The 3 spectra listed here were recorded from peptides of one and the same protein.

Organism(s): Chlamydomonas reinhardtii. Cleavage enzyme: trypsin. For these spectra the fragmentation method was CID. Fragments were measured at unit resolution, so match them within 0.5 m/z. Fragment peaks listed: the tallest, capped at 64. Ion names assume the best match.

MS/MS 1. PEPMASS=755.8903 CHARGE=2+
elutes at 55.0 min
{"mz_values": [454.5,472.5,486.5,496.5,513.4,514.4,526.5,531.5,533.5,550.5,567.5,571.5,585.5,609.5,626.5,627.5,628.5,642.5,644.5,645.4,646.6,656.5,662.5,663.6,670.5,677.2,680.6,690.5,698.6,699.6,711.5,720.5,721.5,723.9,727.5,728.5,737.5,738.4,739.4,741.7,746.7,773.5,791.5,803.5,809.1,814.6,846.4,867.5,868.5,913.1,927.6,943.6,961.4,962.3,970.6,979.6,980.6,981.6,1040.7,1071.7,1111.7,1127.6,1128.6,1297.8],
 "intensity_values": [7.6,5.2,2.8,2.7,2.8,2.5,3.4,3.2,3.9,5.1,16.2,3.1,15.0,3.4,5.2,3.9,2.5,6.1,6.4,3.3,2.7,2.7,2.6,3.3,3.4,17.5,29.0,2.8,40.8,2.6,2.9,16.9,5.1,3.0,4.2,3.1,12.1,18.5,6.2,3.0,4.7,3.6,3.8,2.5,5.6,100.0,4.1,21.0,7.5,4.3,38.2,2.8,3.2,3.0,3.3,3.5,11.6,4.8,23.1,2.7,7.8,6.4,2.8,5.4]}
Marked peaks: 550.5 y4; 663.6 y5 +L; 720.5 y6 +G; 867.5 y7 +F; 980.6 y8 +I; 1127.6 y9 +F; 677.2 y11^2+ +PQ; 791.5 b7; 773.5 b7-H2O; 943.6 b9-H2O; 721.5 y6 M+1; 868.5 y7 M+1; 981.6 y8 M+1; 1128.6 y9 M+1
Peptide matches: {"TGPQFIFGLDM[Oxidation]LR": "confident, 99%"}

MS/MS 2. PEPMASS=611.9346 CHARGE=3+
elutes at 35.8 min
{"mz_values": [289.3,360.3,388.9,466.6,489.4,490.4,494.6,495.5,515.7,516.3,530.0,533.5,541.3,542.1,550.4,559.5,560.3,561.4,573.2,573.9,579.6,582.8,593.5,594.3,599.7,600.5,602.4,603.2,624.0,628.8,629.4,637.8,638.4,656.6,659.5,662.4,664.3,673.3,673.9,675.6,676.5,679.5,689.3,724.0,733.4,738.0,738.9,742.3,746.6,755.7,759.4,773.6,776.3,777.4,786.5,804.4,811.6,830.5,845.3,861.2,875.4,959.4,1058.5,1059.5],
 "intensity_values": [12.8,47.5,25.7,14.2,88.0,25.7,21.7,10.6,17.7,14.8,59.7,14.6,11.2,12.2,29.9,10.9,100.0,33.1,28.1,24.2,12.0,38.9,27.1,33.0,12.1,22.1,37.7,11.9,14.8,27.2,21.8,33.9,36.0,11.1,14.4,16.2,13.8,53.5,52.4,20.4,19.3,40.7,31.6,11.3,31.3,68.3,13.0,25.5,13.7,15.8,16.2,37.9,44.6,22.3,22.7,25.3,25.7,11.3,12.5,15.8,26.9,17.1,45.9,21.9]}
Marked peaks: 289.3 y2 +NR; 360.3 y3 +A; 489.4 y4 +E; 560.3 y5 +A; 689.3 y6 +E; 776.3 y7 +S; 388.9 y7^2+; 875.4 y8 +V; 786.5 y14^2+; 959.4 b8; 1058.5 b9 +V; 530.0 b9^2+; 573.2 b10^2+ +S; 637.8 b11^2+ +E; 673.3 b12^2+ +A; 738.0 b13^2+ +E; 773.6 b14^2+ +A; 830.5 b15^2+ +N; 628.8 b11-H2O^2+; 664.3 b12-H2O^2+; 490.4 y4 M+1; 561.4 y5 M+1; 777.4 y7 M+1; 1059.5 b9 M+1
Peptide matches: {"DFSEHVEDVSEAEANR": "confident, 99%"}

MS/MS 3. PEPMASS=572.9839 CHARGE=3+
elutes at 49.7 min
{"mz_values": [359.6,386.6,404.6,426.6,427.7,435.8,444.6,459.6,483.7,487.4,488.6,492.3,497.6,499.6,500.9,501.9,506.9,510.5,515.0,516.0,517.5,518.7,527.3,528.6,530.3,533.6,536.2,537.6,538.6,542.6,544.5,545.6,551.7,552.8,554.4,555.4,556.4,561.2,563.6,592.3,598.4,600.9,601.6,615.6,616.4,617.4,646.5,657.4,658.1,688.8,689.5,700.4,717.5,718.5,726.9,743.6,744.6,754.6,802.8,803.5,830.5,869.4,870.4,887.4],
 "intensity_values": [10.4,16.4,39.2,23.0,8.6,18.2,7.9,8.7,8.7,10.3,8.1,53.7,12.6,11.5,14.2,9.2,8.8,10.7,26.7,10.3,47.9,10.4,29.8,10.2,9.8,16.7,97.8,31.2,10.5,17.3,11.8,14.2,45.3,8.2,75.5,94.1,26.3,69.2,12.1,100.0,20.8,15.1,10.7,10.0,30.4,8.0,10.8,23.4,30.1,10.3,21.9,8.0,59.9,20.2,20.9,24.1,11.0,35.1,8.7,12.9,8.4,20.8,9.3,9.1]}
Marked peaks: 404.6 y3 +EQK; 517.5 y4 +L; 616.4 y5 +V; 717.5 y6 +T; 830.5 y7 +I; 459.6 y8^2+ +S; 598.4 b6; 887.4 b9 +TTS; 444.6 b9^2+; 551.7 b11^2+ +IT; 500.9 b10^2+ or y9-H2O^2+; 518.7 y4 M+1; 617.4 y5 M+1; 718.5 y6 M+1
Peptide matches: {"VGDQVVTTSITVLEQK": "confident, 99%"}

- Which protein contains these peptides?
  Uncharacterized protein (CHLRE_10g447300v5, A8HZC5).

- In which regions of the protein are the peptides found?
  VGDQVVTTSITVLEQK (285-300), TGPQFIFGLDMLR (301-313), DFSEHVEDVSEAEANR (346-361).

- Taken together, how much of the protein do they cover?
  Of 472 residues, they cover 45 (10%).